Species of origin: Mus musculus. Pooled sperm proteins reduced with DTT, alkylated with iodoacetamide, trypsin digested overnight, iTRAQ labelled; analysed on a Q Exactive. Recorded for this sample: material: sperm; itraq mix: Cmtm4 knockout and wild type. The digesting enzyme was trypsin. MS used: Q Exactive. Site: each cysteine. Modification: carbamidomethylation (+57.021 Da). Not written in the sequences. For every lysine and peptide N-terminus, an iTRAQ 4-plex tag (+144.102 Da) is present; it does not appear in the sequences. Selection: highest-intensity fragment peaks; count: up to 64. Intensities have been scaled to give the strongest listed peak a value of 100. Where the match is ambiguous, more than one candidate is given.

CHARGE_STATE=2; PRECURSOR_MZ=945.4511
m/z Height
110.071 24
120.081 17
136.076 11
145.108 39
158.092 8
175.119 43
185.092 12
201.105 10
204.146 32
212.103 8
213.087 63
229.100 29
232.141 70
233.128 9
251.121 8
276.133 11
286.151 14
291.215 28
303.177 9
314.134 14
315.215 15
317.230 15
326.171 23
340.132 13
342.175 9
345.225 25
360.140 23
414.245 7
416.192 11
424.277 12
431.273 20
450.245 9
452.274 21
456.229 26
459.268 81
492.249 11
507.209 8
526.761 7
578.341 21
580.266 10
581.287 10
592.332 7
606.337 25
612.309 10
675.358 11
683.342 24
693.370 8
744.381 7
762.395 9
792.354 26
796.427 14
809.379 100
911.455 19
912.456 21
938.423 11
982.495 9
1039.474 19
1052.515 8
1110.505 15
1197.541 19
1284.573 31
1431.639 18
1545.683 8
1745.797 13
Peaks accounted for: 120.08 = imm F, 145.11 = whole tag, 158.09 = y1-NH3, 175.12 = y1, 201.11 = int(PM-CO), 204.15 = a1, 229.10 = int(PM), 232.14 = b1, 276.13 = int(FQ), 286.15 = y2-NH3, 303.18 = y2, 317.23 = a2, 345.23 = b2, 360.14 = int(PMM), 431.27 = a3, 450.25 = y3, 459.27 = b3, 507.21 = int(PMMF), 578.34 = a4, 581.29 = y4, 606.34 = b4, 675.36 = b5-H2O, 693.37 = b5, 762.40 = b6-H2O, 792.35 = y6-NH3, 809.38 = y6, 938.42 = y7, 1039.47 = y8, 1110.51 = y9, 1197.54 = y10, 1284.57 = y11, 1431.64 = y12, 1545.68 = y13
Leading candidate: SLNFSSATEPMMFQR
Probability correct: 99%
Modified residues: only the fixed ones | Formula: C79[13C]3H128N21[15N]O25S2 | Calculated mass: 1888.8933 Da | Matched intensity: 63% | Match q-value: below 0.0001 | From protein: Dynein axonemal heavy chain 8 (Dnah8, Q91XQ0) | Neutral mass: 1888.888 Da